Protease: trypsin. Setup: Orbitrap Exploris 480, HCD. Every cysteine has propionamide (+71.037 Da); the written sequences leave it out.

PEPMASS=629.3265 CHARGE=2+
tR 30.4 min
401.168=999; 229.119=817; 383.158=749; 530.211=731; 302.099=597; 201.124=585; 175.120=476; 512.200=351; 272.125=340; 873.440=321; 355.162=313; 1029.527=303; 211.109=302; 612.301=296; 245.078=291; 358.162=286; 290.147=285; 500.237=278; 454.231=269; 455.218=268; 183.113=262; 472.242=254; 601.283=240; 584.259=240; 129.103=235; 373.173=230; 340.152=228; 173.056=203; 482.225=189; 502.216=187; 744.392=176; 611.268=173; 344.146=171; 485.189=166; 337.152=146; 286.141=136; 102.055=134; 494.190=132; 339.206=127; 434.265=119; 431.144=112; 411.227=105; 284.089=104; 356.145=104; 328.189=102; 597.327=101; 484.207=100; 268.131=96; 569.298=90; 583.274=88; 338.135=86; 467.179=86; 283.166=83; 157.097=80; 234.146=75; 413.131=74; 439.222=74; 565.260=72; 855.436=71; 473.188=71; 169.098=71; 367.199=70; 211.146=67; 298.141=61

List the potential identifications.
EVGVEFYSLSK (high, 99%)

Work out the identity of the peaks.
  102.055 a1
  129.103 y1-H2O
  201.124 a2
  211.109 b2-H2O
  229.119 b2
  234.146 y2
  268.131 b3-H2O
  286.141 b3
  367.199 b4-H2O
  434.265 y4
  597.327 y5
  744.392 y6
  855.436 y7-H2O
  873.440 y7
  1029.527 y9

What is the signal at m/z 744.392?
It is y6 at m/z 744.392: the last 6 residues (FYSLSK), charge 1+.

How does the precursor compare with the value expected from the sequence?
The m/z calculates to 629.3217, so the error is +7.6 ppm.

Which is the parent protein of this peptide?
Aminotransferase (SAMN02745219_00355, A0A1M6B9D4, Desulfofundulus thermosubterraneus), residues 227 to 237.